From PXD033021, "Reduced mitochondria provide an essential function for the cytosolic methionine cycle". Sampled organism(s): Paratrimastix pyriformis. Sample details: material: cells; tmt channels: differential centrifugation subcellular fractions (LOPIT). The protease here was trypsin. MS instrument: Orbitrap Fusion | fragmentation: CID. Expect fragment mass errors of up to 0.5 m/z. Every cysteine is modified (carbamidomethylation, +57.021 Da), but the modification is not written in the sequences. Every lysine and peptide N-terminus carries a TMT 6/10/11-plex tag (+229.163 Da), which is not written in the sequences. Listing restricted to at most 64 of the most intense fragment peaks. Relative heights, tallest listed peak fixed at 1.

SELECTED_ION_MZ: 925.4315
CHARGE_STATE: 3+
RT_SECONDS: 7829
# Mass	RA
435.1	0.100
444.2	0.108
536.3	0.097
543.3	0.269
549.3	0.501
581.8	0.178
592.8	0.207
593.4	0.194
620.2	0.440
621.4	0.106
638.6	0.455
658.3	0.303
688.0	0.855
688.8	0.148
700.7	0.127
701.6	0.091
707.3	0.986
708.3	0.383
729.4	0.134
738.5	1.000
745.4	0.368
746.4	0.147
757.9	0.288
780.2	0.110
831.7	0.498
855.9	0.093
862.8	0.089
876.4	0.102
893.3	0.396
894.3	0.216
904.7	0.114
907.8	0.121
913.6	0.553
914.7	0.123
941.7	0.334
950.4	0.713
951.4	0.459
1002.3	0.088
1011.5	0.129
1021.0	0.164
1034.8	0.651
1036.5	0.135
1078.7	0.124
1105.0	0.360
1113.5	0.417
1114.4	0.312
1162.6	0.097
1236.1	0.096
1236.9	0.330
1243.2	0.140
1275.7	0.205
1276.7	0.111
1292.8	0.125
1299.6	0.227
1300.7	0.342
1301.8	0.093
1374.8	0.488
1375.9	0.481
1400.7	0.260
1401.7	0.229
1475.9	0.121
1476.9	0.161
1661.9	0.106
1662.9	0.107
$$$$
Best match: TLVDSPCCLVTGEYGWSANMER, 0.99
Modifications: only the fixed ones | Chemical formula: C115[13C]4H185N30[15N]O39S3 | Monoisotopic mass: 2773.2713 Da | Share of listed intensity explained: 65% | Backbone bonds with an ion: 17 of 21 | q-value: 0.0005 | Precursor neutral mass: 2773.273 Da | Termini: one end was not made by the enzyme | Order not fixed by the main ion series: T1-L2, P6-C8, G12-E13
Explained peaks:
y3 435.1
y4 549.3
y5 620.2
y6 707.3
y7 893.3
y8 950.4
y11 1299.6
y12++ 700.7
b2 444.2
b3 543.3
b4 658.3
b5 745.4
b8 1162.6
b8++ 581.8
b9 1275.7
b10++ 688.0
b11 1475.9
b11++ 738.5
b13 1661.9
b13++ 831.7
b15++ 941.7
b16++ 1034.8
b20++ 1236.1
b21++ 1300.7
b11-H2O++ 729.4
b12-H2O++ 757.9
y9 or b18++ 1113.5
y5 isotope 621.4
y6 isotope 708.3
b5 isotope 746.4
y7 isotope 894.3
y8 isotope 951.4
b9 isotope 1276.7
b13 isotope 1662.9